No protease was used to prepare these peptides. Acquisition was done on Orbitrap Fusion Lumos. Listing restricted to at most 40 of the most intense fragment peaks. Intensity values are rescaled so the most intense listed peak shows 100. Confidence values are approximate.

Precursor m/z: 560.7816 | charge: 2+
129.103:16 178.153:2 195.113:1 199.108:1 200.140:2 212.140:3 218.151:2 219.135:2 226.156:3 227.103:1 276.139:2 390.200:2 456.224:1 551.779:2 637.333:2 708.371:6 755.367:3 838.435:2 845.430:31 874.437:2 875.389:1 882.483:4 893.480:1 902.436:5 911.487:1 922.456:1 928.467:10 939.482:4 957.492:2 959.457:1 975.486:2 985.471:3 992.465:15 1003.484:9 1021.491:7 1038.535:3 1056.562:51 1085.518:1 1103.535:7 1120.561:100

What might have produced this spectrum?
{"KM(+15.99)HARDFTV": "high"}

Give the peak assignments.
[(212.140, "b2-CH4SO+"), (219.135, "y2+"), (276.139, "b2+"), (551.779, "prec-H2O++"), (637.333, "y5+"), (708.371, "y6+"), (755.367, "b6+"), (838.435, "b7-CH4SO+"), (845.430, "y7+"), (874.437, "a7+"), (902.436, "b7+"), (928.467, "y8-CH4SO+"), (939.482, "b8-CH4SO+"), (975.486, "a8+"), (985.471, "b8-H2O+"), (992.465, "y8+"), (1003.484, "b8+"), (1120.561, "prec+")]

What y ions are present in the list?
y2, y5, y6, y7 and y8.

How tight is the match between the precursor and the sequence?
By calculation the m/z is 560.7820, which means an error of -0.8 ppm.

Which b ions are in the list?
b2, b6, b7 and b8.